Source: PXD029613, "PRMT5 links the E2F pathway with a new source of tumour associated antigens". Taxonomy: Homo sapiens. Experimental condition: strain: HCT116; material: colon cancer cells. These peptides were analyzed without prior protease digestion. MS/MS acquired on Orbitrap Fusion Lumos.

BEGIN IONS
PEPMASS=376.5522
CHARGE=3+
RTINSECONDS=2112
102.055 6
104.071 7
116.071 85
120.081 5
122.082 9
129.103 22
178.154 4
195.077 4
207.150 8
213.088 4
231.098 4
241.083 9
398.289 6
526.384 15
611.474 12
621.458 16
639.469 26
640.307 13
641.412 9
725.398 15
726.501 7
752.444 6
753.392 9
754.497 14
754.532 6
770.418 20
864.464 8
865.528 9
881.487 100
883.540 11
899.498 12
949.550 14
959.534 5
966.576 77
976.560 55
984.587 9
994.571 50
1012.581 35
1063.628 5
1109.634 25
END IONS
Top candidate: EEDKRLKLP, 90%
Mods: none
Precursor mass error: +0.1 ppm
Share of listed intensity explained: 47%
Bonds covered: 3 of 8
Protein's organism: Homo sapiens
Observed mass: 1126.635 Da
Fragment assignments: {"116.071": "y1 +P", "754.532": "y6", "899.498": "b7", "1012.581": "b8 +L", "241.083": "b2-H2O", "640.307": "b5-H2O", "753.392": "b6-H2O", "881.487": "b7-H2O", "994.571": "b8-H2O", "102.055": "a1", "231.098": "a2", "984.587": "a8", "398.289": "internal KRL", "526.384": "internal KRLK"}